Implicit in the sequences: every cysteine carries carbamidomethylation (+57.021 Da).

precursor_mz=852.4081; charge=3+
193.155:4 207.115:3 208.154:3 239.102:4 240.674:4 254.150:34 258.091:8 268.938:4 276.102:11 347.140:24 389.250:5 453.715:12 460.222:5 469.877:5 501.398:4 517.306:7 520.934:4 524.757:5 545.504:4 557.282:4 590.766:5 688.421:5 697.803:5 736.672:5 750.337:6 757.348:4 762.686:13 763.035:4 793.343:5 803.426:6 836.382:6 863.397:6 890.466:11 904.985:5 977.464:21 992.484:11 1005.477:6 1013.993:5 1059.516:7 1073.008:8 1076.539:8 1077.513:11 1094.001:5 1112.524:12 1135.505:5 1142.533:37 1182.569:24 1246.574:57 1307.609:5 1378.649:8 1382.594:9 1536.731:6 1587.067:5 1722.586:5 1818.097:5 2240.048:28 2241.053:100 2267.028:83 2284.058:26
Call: GTLPCGNLAHGVAACGESDK[Carbamyl]QTLR
Estimated probability: 0.85
Could also be: other, probability 0.15
Elemental formula: C103H171N35O37S2; Backbone bonds with an ion: 13 of 23; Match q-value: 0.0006; Neutral mass: 2554.202 Da; Residues the ladder does not order: G1-L3, G6-A9, H10-V12, A14-C15, T22-R24
Annotation:
| m/z | ion |
|---|---|
| 2267.03 | y21-NH3 |
| 1142.53 | y21++ |
| 254.15 | b3-H2O |
| 2284.06 | y21 |
| 890.47 | y7 |
| 1378.65 | y12 |
| 1076.54 | y9 |
| 517.31 | y4 |
| 1059.52 | y9-NH3 |
| 1536.73 | b16 |
| 803.43 | y6 |
| 836.38 | y15++ |
| 863.40 | y16-NH3++ |
| 1005.48 | y19-NH3++ |
| 1013.99 | y19++ |
| 1307.61 | y11 |
| 1094.00 | y20++ |
| 389.25 | y3 |
| 688.42 | y5 |

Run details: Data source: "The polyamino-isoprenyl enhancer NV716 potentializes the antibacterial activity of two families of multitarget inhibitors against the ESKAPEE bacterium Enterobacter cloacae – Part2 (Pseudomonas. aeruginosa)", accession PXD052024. Sample organism: Pseudomonas aeruginosa BWHPSA046. Conditions of this sample: strain: PAO1; material: total cell lysate; extract: streptavidin enrichment of desthiobiotin-clicked proteins. Digestion of the proteins employed trypsin. Recorded on Q Exactive Plus. The peak lists were processed by MaxQuant, which moves fragments of known charge to their 1+ m/z.